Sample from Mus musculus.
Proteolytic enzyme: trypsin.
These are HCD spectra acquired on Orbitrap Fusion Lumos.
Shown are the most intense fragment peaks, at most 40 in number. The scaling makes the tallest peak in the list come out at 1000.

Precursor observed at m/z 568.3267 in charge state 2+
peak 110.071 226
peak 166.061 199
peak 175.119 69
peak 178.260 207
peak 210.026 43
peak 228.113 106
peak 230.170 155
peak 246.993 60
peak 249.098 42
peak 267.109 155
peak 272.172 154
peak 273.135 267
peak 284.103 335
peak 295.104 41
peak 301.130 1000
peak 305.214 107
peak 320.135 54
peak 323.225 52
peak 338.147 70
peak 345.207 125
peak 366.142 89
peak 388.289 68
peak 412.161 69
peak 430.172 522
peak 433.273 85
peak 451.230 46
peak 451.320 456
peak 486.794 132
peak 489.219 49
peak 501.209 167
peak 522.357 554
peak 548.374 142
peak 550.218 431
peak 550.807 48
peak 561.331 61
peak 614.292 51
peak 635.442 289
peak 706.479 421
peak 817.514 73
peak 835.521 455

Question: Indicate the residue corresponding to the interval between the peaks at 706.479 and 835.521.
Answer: Gap: 129.042 | Match: glutamate (E) | Residue mass: 129.043

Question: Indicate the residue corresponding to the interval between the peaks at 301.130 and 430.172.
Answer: Measured gap 129.042 versus residue mass 129.043: a match to glutamate (E).

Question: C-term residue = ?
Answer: It is lysine (K).

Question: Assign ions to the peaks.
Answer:
- y(1), 451.32
- y(2), 522.36
- y(3), 635.44
- y(4), 706.48
- y(5), 835.52
- y(6)²⁺, 486.79
- b(2), 301.13
- b(3), 430.17
- b(4), 501.21
- b(5), 614.29
- y(5)-H2O, 817.51
- b(3)-H2O, 412.16
- a(2), 273.14
- int HE-H2O, 249.10
- int HE, 267.11
- int HEA-H2O, 320.14
- int HEA, 338.15
- int HEAL, 451.23
- immonium H, 110.07
- tag ion, 305.21

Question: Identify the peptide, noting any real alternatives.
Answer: {"YHEALAK[TMTpro]": "99%"}

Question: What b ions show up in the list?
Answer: b2, b3, b4 and b5.

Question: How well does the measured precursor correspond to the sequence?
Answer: m/z (calc) = 568.3252; error = +2.7 ppm.